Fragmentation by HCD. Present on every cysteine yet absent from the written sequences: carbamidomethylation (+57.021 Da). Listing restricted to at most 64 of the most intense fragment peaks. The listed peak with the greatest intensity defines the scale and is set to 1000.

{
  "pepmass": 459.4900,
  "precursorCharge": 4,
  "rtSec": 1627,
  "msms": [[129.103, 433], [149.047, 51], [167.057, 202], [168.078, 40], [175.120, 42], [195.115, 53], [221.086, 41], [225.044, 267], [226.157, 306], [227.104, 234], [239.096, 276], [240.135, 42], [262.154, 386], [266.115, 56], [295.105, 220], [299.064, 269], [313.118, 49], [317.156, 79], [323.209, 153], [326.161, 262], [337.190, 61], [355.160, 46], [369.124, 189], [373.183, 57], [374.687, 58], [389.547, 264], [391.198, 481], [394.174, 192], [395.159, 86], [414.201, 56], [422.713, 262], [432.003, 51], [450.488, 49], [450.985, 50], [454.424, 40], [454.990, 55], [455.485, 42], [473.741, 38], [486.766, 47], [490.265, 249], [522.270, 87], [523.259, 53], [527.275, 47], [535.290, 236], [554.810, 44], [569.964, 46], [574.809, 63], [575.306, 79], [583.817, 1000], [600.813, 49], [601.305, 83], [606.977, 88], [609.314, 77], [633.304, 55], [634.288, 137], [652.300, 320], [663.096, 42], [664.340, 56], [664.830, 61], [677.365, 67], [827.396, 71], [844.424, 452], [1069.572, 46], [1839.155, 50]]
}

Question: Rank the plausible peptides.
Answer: QGPEKEPPKPEQVESR
Match probability: 99%

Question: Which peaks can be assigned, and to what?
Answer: 168.078 is b2-H2O, 175.120 is y1, 195.115 is internal PP, 226.157 is internal PK, 227.104 is internal PE, 262.154 is y2, 266.115 is b3-NH3, 323.209 is internal PPK, 326.161 is b6-H2O^2, 373.183 is y3-H2O, 374.687 is b7-H2O^2, 389.547 is y10^3, 391.198 is y3, 394.174 is b4-H2O, 395.159 is b4-NH3, 414.201 is y7-NH3^2, 422.713 is y7^2, 454.990 is parent-H2O^4, 486.766 is y8^2, 490.265 is y4, 522.270 is b5-H2O, 523.259 is b5-NH3, 535.290 is y9^2, 574.809 is y10-H2O^2, 575.306 is y10-NH3^2, 583.817 is y10^2, 601.305 is y5-NH3, 609.314 is b11^2, 652.300 is b6-NH3, 664.340 is b12-H2O^2, 664.830 is b12-NH3^2, 677.365 is internal PPKPEQ, 827.396 is y7-NH3, 844.424 is y7, 1069.572 is y9

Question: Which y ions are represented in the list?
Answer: y1, y2, y3, y4, y7, y8, y9 and y10.

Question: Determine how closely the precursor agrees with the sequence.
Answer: Using the theoretical m/z of 459.4878, one obtains an error of +4.8 ppm.

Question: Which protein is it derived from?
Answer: Perilipin-3 (PLIN3, O60664), residues 310 to 325.

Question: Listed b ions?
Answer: b11.